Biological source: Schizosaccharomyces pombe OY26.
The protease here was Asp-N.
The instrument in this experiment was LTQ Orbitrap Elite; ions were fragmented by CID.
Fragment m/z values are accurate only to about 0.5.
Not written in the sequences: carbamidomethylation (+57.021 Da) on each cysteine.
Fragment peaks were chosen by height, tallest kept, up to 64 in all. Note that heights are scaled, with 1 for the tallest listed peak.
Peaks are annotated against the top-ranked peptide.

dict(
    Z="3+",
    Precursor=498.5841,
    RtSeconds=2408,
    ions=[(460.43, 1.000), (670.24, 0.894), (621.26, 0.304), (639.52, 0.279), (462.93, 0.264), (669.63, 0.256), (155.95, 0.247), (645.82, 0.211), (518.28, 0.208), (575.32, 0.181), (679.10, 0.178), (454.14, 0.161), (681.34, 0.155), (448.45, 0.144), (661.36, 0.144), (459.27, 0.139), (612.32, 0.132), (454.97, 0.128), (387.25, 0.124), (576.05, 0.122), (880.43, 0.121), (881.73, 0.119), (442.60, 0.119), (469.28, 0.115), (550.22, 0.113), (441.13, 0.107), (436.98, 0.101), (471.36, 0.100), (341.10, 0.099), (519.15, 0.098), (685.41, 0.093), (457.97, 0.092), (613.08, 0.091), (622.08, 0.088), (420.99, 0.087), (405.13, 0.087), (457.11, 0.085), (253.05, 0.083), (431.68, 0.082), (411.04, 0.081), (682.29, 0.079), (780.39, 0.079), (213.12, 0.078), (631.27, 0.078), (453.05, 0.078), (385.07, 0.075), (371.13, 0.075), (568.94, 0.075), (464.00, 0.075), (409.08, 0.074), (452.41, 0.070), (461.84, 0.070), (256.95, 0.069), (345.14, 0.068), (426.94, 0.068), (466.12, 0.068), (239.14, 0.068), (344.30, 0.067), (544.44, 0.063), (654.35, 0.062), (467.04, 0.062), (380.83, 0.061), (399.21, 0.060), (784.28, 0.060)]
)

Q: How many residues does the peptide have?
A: It has 12 residues.

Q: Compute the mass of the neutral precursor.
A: Applying (m/z − 1.00728) × 3 yields 1492.730 Da.

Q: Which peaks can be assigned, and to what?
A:
155.95: y1 +H
371.13: y3 +SK
681.34: y5 +YF
405.13: y6^2 +K
575.32: y9^2 +NPE
639.52: y10^2 +K
460.43: y11^3 +T
345.14: b3 +DTK
459.27: b4 +N
685.41: b6 +PE
670.24: b11^2
441.13: b4-18 or b11-18^3
518.28: y4 or y8^2
682.29: y5 M+1

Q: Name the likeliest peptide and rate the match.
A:
- DTKNPEKYFSKH (99%)